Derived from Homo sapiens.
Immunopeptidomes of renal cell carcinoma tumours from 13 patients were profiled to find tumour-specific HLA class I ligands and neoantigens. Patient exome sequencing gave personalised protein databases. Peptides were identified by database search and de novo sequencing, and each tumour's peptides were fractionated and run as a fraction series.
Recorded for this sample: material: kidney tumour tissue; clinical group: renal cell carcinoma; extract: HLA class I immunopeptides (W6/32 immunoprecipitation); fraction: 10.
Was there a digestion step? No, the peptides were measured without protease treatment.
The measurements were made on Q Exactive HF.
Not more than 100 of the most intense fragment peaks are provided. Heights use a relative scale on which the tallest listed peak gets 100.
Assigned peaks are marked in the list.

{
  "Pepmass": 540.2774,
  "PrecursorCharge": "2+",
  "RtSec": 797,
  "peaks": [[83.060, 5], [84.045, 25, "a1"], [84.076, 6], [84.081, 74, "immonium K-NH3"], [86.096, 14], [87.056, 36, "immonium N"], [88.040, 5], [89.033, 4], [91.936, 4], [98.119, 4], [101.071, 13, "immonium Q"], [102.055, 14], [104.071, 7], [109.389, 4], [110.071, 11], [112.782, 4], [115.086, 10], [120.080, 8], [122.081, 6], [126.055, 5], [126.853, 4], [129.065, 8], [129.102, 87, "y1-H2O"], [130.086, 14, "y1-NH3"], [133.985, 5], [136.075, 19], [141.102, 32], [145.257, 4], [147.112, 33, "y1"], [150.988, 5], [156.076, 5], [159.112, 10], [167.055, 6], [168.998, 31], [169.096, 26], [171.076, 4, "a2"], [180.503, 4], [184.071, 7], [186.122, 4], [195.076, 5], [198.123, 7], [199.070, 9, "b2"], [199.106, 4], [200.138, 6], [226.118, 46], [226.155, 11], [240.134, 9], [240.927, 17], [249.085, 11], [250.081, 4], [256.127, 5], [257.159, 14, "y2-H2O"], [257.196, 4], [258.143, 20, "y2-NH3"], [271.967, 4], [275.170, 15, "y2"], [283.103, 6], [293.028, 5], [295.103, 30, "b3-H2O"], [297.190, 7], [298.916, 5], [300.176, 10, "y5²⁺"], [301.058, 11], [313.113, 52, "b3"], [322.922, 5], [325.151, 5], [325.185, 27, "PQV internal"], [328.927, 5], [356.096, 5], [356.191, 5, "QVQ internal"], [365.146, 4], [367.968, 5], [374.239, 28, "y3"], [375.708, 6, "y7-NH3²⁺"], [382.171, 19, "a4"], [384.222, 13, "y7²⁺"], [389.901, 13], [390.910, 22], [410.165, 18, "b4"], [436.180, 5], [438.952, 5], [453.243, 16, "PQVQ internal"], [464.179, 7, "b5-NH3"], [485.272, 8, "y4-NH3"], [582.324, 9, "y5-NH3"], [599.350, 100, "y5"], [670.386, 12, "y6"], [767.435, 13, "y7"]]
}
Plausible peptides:
* [Gln->pyro-Glu]-QSNPAPQVQK: 99%
Elemental formula: C46H74N14O16 | Theoretical neutral mass: 1078.5407 Da | Mass error: -0.4 ppm | Matched intensity: 58% | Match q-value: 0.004 | Protein match: Phosphatidylinositol 4,5-bisphosphate 3-kinase catalytic subunit delta isoform (PIK3CD, O00329) | Location: 289-298 | Observed mass: 1078.540 Da